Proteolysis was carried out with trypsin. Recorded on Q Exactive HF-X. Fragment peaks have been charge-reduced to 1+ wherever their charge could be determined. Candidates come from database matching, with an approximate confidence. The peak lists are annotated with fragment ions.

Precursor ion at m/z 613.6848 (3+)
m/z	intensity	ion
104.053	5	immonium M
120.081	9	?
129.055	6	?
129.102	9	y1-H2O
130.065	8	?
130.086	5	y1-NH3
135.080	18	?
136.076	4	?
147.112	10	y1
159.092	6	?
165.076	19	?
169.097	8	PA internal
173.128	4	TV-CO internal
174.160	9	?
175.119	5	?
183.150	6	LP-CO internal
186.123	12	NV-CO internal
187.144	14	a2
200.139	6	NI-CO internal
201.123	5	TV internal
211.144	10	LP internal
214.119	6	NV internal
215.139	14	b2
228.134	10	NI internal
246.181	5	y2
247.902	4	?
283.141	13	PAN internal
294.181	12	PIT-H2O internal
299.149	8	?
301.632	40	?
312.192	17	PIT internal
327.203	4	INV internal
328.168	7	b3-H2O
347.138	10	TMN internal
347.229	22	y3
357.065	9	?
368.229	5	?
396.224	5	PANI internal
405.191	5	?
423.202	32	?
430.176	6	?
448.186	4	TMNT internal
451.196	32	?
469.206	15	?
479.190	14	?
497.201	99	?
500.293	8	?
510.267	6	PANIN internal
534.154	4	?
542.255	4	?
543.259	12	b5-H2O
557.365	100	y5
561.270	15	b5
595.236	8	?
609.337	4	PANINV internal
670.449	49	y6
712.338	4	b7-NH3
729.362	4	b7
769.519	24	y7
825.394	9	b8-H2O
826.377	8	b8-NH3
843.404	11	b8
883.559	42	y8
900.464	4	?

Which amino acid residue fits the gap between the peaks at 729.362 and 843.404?
Measured gap 114.042 versus residue mass 114.043: a match to asparagine (N).

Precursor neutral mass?
Using (m/z − 1.00728) × 3, the mass is 1838.033 Da.

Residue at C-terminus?
K (lysine).

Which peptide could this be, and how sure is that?
* LTMNTPANINVLPITVK (99%)

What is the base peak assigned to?
m/z: 557.365 | Ion: y5 | Description: the last 5 residues (PITVK), charge 1+

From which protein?
Complement C3 (c3.L, A0A1L8H349), residues 401 to 417.

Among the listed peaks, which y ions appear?
y1, y2, y3, y5, y6, y7 and y8.